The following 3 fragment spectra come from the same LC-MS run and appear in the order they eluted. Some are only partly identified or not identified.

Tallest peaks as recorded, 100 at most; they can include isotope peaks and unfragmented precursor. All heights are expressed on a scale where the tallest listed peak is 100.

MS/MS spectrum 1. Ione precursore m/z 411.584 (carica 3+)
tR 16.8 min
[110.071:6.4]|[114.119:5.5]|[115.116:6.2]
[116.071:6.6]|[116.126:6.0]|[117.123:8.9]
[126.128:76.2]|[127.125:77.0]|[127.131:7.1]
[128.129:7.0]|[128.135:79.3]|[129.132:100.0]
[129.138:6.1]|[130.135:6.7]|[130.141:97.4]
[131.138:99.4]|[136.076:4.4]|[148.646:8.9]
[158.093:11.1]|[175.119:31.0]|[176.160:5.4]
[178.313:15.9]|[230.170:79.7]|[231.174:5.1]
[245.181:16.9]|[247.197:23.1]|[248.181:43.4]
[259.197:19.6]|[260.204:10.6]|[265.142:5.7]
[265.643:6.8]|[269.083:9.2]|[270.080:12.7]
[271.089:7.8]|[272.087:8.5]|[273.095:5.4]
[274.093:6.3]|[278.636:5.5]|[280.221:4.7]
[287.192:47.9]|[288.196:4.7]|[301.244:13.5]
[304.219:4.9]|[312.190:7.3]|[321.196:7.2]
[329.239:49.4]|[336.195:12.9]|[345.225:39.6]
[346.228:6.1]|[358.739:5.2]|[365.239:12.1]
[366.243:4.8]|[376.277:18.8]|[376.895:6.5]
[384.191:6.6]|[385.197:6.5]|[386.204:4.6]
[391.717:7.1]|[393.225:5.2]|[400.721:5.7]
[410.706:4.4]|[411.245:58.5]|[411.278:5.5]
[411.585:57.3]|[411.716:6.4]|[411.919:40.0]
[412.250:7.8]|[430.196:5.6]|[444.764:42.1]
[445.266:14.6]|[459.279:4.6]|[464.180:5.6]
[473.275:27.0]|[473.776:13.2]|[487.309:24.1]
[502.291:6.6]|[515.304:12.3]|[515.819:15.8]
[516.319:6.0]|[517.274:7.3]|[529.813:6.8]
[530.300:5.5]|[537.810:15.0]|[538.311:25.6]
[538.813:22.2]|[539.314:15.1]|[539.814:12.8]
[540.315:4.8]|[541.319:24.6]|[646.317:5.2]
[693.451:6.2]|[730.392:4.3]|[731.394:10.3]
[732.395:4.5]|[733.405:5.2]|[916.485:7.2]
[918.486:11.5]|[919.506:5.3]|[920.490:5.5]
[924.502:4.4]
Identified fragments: y1 at 175.119, y3 at 345.225, y5 at 517.274, y6 at 646.317, b2 2+ at 358.739, b4 2+ at 444.764, b5 2+ at 473.275, b6 2+ at 529.813, y1-NH3 at 158.093, precursor 3+ at 411.585, whole tag at 230.170, reporter ion at 126.128, reporter ion at 127.125, reporter ion at 127.131, reporter ion at 128.129, reporter ion at 128.135, reporter ion at 129.132, reporter ion at 129.138, reporter ion at 130.135, reporter ion at 130.141, reporter ion at 131.138, whole tag isotope at 231.174, y3 isotope at 346.228, precursor 3+ isotope at 411.919, precursor 3+ 2nd isotope at 412.250, b4 2+ isotope at 445.266, b5 2+ isotope at 473.776
Plausible peptides: {"[TMT6plex]-K[TMT6plex]EGDGLR": "65%"}

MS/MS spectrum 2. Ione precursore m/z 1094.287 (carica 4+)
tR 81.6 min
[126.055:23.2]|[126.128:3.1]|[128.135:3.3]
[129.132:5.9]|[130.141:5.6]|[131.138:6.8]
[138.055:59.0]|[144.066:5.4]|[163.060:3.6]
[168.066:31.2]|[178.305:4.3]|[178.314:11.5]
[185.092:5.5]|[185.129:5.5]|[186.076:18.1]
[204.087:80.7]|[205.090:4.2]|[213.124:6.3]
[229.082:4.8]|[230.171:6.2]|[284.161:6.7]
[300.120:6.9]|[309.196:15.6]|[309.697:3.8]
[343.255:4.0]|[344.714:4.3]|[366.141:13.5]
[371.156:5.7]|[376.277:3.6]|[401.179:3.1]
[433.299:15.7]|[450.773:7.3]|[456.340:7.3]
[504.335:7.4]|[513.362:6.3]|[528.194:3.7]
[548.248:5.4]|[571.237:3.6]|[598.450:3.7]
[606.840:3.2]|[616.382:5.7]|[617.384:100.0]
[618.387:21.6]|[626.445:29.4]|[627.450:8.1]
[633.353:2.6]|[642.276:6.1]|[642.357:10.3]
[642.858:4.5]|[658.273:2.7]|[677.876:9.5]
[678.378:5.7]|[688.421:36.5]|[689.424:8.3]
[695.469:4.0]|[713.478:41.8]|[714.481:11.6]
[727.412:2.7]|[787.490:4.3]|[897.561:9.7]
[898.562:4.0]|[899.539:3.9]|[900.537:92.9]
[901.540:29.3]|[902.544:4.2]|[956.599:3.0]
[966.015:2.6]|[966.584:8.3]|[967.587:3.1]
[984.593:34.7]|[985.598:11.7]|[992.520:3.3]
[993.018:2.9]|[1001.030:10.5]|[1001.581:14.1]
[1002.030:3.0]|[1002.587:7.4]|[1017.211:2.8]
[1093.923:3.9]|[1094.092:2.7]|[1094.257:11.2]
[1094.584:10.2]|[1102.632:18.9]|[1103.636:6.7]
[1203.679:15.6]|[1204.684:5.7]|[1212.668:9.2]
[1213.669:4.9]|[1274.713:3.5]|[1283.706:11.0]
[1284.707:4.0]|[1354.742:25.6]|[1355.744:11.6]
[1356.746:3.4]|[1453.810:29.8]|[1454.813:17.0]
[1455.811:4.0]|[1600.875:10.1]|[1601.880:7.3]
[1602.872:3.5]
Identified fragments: none
Plausible peptides: unassigned

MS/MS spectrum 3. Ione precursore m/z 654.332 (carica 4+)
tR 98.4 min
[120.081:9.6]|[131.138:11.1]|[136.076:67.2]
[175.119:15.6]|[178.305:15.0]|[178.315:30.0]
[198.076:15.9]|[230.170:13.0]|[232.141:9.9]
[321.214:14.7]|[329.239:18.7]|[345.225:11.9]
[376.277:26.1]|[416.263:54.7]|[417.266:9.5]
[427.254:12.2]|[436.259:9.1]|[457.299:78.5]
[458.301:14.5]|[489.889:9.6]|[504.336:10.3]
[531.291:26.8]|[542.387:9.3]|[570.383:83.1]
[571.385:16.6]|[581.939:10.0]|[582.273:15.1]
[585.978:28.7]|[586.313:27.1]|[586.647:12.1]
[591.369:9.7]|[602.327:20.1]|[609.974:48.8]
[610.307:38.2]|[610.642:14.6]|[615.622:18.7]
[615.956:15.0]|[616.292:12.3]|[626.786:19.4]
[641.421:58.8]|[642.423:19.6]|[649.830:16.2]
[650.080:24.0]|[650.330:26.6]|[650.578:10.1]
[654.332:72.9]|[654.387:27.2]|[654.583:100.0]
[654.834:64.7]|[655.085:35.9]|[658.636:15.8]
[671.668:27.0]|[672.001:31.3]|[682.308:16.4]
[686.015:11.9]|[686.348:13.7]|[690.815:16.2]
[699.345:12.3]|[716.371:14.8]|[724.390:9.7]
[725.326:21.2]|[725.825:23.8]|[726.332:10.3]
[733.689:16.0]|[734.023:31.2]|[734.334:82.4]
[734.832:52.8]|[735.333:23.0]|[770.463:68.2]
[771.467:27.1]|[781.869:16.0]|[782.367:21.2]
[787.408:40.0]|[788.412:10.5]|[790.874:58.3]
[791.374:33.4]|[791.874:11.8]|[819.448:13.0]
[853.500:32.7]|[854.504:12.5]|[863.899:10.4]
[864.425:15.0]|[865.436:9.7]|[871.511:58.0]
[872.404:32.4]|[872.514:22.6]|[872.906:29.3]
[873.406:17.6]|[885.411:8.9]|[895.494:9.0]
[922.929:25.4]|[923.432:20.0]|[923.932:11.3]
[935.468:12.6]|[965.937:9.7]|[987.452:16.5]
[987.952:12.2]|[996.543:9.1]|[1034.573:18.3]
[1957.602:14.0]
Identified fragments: none
Plausible peptides: no reliable match

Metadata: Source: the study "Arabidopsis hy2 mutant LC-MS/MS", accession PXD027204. The sample under study is from Arabidopsis thaliana. Seedlings lysed in urea/SDS buffer, FASP digestion, TMT6 labelling, offline pre-fractionation on Ultimate 3000, nano-LC-MS/MS on Orbitrap Fusion Lumos with EASY-nLC; Proteome Discoverer 2.1 and Scaffold Q+. Sample conditions: strain: Col-4; material: seedlings; genotype: wild type; medium: half-strength Murashige and Skoog, 1% sucrose, agar; fraction: 5. Protein digestion was performed with trypsin. Tandem mass spectra were obtained on Orbitrap Fusion Lumos by means of HCD fragmentation.